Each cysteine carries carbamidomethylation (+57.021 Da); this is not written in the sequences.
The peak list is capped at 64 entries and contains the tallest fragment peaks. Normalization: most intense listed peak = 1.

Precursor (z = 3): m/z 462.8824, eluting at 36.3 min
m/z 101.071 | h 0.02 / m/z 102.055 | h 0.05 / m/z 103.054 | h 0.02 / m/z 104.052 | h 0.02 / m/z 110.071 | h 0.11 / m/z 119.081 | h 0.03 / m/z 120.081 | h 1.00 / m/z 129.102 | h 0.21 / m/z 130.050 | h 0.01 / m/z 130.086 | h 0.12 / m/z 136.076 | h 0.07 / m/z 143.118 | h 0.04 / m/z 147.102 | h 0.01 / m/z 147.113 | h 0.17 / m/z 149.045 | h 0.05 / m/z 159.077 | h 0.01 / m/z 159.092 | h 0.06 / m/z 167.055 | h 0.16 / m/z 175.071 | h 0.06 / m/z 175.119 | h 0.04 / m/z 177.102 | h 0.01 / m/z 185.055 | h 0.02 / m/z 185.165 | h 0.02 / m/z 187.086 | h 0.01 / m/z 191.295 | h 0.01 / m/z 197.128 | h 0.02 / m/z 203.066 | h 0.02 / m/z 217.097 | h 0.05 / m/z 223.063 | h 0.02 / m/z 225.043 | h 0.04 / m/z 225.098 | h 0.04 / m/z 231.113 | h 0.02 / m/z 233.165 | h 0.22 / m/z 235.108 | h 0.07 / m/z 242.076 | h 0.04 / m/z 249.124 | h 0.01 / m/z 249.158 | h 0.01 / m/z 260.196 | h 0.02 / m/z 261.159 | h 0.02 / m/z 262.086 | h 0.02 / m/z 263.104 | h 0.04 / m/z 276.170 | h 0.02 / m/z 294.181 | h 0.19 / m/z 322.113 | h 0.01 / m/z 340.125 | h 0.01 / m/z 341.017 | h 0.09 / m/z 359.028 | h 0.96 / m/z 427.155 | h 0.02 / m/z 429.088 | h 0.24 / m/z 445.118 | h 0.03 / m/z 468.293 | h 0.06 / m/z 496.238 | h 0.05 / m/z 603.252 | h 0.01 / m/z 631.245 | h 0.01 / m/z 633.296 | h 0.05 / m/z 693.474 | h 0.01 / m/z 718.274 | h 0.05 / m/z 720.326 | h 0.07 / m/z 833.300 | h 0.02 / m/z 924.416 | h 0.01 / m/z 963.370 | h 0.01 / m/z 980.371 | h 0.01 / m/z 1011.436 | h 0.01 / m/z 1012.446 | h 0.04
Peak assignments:
y1+ +K	147.11
y2+ +F	294.18
y4+ +SD	496.24
y5+ +H	633.30
y6+ +S	720.33
y8+ +GF	924.42
b2+ +LF	261.16
y1-H2O+	129.10
y1-NH3+	130.09
y2-H2O+	276.17
a2+	233.17
internal DS-CO	175.07
internal DS-H2O	185.06
internal DS	203.07
internal FS-H2O	217.10
internal SH	225.10
internal FS	235.11
internal FD	263.10
internal HSD-H2O	322.11
internal HSD	340.13
internal SHSD	427.16
imm(H)	110.07
imm(F)	120.08
Call: LFDSGFSHSDFK, probability 99%
Calculated monoisotopic mass: 1385.6252 Da; Cleavages seen: 7 of 11; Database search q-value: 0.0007

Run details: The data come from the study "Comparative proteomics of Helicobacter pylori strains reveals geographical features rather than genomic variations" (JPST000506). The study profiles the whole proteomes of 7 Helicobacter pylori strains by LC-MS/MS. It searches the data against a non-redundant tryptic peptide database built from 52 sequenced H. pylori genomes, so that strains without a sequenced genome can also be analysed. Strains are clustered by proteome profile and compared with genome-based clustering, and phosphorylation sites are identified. For digestion, trypsin was used.